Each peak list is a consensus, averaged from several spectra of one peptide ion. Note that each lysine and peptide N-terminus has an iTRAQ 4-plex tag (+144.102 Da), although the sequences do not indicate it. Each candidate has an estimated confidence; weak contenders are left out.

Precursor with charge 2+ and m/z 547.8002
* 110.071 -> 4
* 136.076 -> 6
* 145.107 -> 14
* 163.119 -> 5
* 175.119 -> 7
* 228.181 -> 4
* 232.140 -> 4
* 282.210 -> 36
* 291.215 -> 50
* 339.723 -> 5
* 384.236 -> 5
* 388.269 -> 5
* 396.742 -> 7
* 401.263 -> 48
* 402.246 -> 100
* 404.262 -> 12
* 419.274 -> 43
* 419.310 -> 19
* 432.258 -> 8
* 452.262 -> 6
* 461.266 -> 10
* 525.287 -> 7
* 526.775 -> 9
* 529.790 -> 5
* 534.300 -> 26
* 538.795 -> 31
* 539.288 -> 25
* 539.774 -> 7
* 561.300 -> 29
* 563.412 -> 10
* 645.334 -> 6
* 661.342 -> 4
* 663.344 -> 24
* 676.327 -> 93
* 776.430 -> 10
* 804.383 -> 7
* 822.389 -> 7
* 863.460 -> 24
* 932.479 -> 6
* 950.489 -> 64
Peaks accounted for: [(145.107, "whole tag"), (232.140, "b1"), (291.215, "y1"), (401.263, "y2-H2O"), (402.246, "y2-NH3"), (404.262, "a3"), (419.274, "y2"), (432.258, "b3"), (534.300, "y3"), (538.795, "prec-H2O^2"), (539.288, "prec-NH3^2"), (561.300, "b4"), (645.334, "y4-H2O"), (663.344, "y4"), (676.327, "b5"), (776.430, "y5"), (804.383, "b6"), (863.460, "y6")]
Top hit: SSLEDQK
ID confidence: confident
Mods: only the fixed ones; Formula: C40[13C]6H79N11[15N]2O17; Calculated mass: 1093.5859 Da; Bond coverage: 6 of 6; Residues the ladder does not order: none

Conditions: The sample was prepared from Plasmodium falciparum. How were the ions fragmented? By HCD.